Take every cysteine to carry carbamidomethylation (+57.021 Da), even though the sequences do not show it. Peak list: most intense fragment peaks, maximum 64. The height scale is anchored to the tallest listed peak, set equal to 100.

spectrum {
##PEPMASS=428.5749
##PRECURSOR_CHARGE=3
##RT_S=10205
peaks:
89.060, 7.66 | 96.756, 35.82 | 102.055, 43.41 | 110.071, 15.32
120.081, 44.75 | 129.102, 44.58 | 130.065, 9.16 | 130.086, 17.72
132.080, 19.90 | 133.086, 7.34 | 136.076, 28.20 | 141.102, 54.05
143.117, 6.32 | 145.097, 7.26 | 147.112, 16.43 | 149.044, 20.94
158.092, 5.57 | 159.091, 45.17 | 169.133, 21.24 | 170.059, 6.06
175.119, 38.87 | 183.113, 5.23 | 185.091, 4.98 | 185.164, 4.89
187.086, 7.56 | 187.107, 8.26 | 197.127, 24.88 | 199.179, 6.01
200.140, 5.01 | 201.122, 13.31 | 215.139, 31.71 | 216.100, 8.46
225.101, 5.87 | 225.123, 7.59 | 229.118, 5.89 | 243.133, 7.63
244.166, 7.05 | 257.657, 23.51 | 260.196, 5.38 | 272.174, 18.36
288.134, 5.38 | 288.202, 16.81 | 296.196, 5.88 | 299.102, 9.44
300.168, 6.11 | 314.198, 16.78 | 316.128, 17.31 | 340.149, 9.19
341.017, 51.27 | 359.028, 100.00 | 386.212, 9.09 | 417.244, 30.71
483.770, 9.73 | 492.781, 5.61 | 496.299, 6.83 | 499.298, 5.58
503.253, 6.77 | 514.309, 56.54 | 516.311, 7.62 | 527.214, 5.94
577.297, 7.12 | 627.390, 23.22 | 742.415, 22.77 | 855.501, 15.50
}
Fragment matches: {"147.11": "y1+ +K", "514.31": "y4+ +PNR", "257.66": "y4++", "627.39": "y5+ +L", "314.20": "y5++", "742.42": "y6+ +D", "855.50": "y7+ +L", "492.78": "y8++ +E", "300.17": "b2+ +IW", "129.10": "y1-H2O+", "130.09": "y1-NH3+", "496.30": "y4-H2O+", "483.77": "y8-H2O++", "577.30": "y9-NH3++", "272.17": "a2+", "102.06": "imm E", "159.09": "imm W"}
What it could be:
- IWELDLPNRK (confidence 0.99)
Modifications: none | Chemical formula: C59H94N16O16 | Theoretical neutral mass: 1282.7034 Da | Precursor error: -0.4 ppm | Share of listed intensity explained: 33% | Bonds covered: 6 of 9 | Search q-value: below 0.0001 | From protein: Cilia- and flagella-associated protein 52 (TRIADDRAFT_53754, B3RQ27) | Position in protein: 181-190 | Neutral mass: 1282.703 Da | Stretches of unproven order: I1-W2, P7-R9

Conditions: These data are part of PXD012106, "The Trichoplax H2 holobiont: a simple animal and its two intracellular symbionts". Species sampled: Trichoplax sp. H2. Conditions of this sample: material: whole animals. The proteins had been digested by trypsin. The peptide ions were fragmented by HCD; the mass spectrometer was Q Exactive.